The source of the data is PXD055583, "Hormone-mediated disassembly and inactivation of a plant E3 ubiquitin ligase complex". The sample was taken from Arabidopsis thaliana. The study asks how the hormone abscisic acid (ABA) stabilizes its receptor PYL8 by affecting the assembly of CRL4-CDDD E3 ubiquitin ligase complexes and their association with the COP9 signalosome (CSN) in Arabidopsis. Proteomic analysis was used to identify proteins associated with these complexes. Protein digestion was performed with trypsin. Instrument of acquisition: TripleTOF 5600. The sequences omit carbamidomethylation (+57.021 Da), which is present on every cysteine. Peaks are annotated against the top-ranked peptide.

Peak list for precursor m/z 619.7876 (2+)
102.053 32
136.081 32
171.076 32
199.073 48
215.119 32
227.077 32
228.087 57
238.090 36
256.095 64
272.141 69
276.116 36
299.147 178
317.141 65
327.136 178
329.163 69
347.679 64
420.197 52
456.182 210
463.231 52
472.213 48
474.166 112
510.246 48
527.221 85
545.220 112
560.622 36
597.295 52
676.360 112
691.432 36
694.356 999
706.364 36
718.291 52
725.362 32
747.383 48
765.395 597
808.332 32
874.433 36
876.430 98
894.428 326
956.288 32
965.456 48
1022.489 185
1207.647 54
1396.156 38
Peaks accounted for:
b2-H2O 199.07
b3-H2O 256.10
b4-H2O 327.14
y6 2+ 347.68
b5-H2O 456.18
b6 545.22
y5 597.30
y6 694.36
y7-H2O 747.38
y7 765.40
y8-H2O 876.43
y8 894.43
y9 965.46
y10 1022.49
Sequence: ESGAEAPSTYAR
Match probability: 0.99
Alternative assignments: none
Modifications: none
Calculated mass: 1237.5575 Da
Intensity explained: 66%
Bond coverage: 6 of 11
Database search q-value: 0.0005
Order not fixed by the main ion series: E1-S2, S8-R12